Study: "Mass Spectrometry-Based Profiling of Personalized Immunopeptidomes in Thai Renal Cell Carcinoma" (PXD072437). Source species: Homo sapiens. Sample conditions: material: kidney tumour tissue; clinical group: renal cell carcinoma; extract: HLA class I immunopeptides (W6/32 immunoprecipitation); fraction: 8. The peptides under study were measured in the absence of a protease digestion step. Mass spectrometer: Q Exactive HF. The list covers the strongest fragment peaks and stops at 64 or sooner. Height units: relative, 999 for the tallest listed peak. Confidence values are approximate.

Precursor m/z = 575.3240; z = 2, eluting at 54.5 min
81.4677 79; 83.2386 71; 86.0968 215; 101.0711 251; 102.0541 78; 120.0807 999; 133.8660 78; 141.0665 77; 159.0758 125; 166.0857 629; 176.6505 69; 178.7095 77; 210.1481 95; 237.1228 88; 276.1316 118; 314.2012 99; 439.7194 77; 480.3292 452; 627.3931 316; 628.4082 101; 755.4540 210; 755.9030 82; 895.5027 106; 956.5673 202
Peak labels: y1 166.0857, y2 237.1228, b4 480.3292, b5 627.3931, b5++ 314.2012, b6 755.4540, int. AS-H2O 141.0665, int. AS 159.0758, int. FQ 276.1316, imm L/I 86.0968, imm Q 101.0711, imm F 120.0807
Ranking:
  RLPLFQASAF - 99%
Modifications: none; Elemental formula: C55H84N14O13; Calculated mass: 1148.6342 Da; Precursor mass error: -0.7 ppm; Intensity explained: 76%; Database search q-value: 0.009